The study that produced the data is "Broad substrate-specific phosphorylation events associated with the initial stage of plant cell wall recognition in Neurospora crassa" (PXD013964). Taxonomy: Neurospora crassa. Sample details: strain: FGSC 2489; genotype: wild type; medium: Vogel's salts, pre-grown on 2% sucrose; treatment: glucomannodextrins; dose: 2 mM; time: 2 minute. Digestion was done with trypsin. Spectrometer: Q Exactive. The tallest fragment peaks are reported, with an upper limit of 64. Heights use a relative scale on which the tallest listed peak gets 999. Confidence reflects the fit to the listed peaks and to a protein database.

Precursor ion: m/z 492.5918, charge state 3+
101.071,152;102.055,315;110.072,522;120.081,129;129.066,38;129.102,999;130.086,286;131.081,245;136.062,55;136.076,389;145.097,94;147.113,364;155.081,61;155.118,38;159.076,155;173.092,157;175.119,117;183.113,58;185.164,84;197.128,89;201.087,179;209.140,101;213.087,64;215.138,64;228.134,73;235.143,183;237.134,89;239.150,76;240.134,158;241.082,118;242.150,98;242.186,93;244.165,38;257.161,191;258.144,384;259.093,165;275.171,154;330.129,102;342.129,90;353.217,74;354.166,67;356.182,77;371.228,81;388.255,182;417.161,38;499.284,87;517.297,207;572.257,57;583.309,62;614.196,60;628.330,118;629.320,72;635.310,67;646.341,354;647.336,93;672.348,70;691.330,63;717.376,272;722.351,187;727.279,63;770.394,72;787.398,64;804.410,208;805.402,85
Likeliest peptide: LKEETASAEELQK (0.99)
Modified residues: none
Elemental formula: C62H106N16O25
Monoisotopic mass: 1474.7515 Da
Intensity explained: 49%
Backbone bonds with an ion: 9 of 12
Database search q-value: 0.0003
Protein match: ELK domain-containing protein (NCU04826, Q7S6K9)
Protein positions: 622-634
Neutral mass: 1474.754 Da
Order not fixed by the main ion series: L1-K2, E4-A6
What each peak is: {"101.07": "immonium Q", "102.06": "immonium E", "129.10": "y1-H2O", "130.09": "y1-NH3", "147.11": "y1", "242.19": "b2", "257.16": "y2-H2O", "258.14": "y2-NH3", "275.17": "y2", "330.13": "AEE internal", "353.22": "b3-H2O", "371.23": "b3", "388.26": "y3", "417.16": "SAEE internal", "499.28": "y4-H2O", "517.30": "y4", "583.31": "b5-H2O", "628.33": "y5-H2O", "646.34": "y5", "717.38": "y6", "804.41": "y7"}